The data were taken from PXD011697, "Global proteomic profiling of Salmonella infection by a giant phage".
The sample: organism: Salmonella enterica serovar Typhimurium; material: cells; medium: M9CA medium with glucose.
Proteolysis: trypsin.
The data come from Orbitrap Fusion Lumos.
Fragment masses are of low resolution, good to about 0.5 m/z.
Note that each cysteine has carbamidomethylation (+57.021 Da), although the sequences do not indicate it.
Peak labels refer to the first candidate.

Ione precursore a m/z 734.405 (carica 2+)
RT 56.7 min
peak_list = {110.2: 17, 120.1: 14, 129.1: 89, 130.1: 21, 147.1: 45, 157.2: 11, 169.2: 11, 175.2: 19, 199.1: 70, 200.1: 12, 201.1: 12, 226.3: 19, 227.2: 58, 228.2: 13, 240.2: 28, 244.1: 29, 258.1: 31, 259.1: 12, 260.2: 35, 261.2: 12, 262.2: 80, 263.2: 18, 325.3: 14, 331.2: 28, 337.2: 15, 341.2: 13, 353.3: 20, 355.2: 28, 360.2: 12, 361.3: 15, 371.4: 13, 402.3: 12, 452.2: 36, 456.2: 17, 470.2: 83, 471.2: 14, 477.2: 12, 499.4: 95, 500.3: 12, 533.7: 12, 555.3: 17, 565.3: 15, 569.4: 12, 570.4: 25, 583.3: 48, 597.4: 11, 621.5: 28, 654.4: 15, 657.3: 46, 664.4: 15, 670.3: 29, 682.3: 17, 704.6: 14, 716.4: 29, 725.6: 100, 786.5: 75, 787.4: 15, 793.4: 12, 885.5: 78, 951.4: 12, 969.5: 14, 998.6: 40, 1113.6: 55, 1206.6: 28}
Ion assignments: y1-H2O at 129.1, y1 at 147.1, a2 at 199.1, b2 at 227.2, y2 at 260.2, y3 at 331.2, b3-H2O at 337.2, b3 at 355.2, y4 at 402.3, b4-H2O at 452.2, b4 at 470.2, b4 isotope at 471.2, y5 at 499.4, y5 isotope at 500.3, a5 at 555.3, b5-H2O at 565.3, b11^2+ at 569.4, y6 at 570.4, b5 at 583.3, y12^2+ at 621.5, a6 at 654.4, y7 at 657.3, b6-H2O at 664.4, b6 at 682.3, parent-H2O^2+ at 725.6, y8 at 786.5, y8 isotope at 787.4, b7-H2O at 793.4, y9 at 885.5, b9-H2O at 951.4, b9 at 969.5, y10 at 998.6, y11 at 1113.6
Proposed peptides:
#1 [+26.0157]-EAKDLVESAPAALK - highly likely
Modifications: an acetaldehyde adduct on the N-terminus
Measured neutral mass: 1466.795 Da
Order taken from the database: E1-A2